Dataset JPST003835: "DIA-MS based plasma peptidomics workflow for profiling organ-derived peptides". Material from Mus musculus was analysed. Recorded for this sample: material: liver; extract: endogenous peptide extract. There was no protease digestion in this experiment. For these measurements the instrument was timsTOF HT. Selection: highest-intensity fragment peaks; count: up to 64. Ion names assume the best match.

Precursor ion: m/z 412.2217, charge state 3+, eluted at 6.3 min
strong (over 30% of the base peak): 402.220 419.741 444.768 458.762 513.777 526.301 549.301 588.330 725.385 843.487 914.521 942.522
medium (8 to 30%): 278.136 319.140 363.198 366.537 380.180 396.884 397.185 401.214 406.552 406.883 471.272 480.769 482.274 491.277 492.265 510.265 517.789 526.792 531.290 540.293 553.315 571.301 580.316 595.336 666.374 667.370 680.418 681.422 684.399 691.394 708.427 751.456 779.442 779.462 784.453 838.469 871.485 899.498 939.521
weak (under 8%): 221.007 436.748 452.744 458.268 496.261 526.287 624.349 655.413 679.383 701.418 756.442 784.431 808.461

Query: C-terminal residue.
Residue: histidine (H).

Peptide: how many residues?
10 residues.

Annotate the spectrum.
y2 = 319.14, y4 = 588.33, y5 = 725.39, y5++ = 363.20, y6 = 838.47, y6++ = 419.74, y7 = 939.52, y8++ = 513.78, y9++ = 549.30, y9+++ = 366.54, b4 = 397.19, b5 = 510.27, b7++ = 402.22, b8++ = 458.76, b9++ = 540.29, y4-NH3 = 571.30, b5-H2O = 492.27, b8-NH3 = 899.50, b9-H2O++ = 531.29, a5 = 482.27

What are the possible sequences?
- HASTLHRLYH - 0.99